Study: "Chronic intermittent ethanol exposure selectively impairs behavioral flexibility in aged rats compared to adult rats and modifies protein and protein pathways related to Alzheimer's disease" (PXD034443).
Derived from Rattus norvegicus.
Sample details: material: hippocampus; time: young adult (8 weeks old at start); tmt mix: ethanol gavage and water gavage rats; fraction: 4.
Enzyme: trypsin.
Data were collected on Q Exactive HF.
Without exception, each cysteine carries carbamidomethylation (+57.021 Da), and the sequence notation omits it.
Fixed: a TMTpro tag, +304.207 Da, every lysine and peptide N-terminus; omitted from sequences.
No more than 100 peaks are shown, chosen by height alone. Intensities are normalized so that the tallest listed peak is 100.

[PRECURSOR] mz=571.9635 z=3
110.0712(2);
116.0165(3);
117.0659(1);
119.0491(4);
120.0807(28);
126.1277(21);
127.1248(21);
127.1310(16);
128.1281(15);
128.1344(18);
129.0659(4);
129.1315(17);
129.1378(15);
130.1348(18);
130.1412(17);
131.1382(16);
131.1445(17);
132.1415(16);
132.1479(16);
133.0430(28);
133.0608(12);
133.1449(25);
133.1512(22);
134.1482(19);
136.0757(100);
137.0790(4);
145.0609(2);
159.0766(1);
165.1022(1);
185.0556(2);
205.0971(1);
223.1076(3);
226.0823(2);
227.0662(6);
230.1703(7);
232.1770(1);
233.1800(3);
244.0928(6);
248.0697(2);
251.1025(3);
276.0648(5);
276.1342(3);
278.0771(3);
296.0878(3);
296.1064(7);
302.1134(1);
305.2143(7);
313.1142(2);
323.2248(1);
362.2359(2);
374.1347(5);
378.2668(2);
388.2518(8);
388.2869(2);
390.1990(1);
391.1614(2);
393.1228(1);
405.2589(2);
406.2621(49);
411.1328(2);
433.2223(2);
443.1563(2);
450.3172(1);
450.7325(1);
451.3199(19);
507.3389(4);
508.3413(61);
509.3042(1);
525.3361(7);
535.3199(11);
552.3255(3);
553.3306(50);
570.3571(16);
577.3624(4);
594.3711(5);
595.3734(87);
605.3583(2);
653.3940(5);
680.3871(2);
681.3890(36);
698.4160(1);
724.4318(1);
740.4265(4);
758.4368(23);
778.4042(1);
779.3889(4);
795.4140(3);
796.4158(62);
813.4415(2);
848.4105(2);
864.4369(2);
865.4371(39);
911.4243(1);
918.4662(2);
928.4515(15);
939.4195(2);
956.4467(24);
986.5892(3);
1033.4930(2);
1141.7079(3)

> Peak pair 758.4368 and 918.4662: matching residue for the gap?
The gap amounts to 160.0294; the matching residue is cysteine (C) with carbamidomethylation at residue mass 160.0306.

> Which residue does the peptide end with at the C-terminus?
Residue: lysine (K).

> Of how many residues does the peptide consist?
Length: 9 residues.

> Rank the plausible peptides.
TFQDCYSGK 99%

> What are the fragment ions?
451.3199 [y1], 508.3413 [y2], 595.3734 [y3], 758.4368 [y4], 918.4662 [y5], 1033.4930 [y6], 406.2621 [b1], 553.3306 [b2], 681.3890 [b3], 796.4158 [b4], 956.4467 [b5], 577.3624 [y3-H2O], 740.4265 [y4-H2O], 450.7325 [y5-H2O^2+], 535.3199 [b2-H2O], 778.4042 [b4-H2O], 779.3889 [b4-NH3], 939.4195 [b5-NH3], 378.2668 [a1], 525.3361 [a2], 653.3940 [a3], 928.4515 [a5], 117.0659 [SG-CO internal], 145.0609 [SG internal], 223.1076 [YS-CO internal], 244.0928 [QD internal], 248.0697 [DC-CO internal], 251.1025 [YS internal], 276.0648 [DC internal], 276.1342 [FQ internal], 391.1614 [FQD internal], 393.1228 [CYS-H2O internal], 411.1328 [CYS internal], 120.0807 [immonium F], 133.0430 [immonium C(cam)], 136.0757 [immonium Y], 305.2143 [intact tag], 126.1277 [tag reporter], 127.1248 [tag reporter], 127.1310 [tag reporter], 128.1281 [tag reporter], 128.1344 [tag reporter], 129.1315 [tag reporter], 129.1378 [tag reporter], 130.1348 [tag reporter], 130.1412 [tag reporter], 131.1382 [tag reporter], 131.1445 [tag reporter], 132.1415 [tag reporter], 132.1479 [tag reporter], 133.1449 [tag reporter], 133.1512 [tag reporter], 134.1482 [tag reporter], 137.0790 [immonium Y 13C]

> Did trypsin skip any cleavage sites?
None present.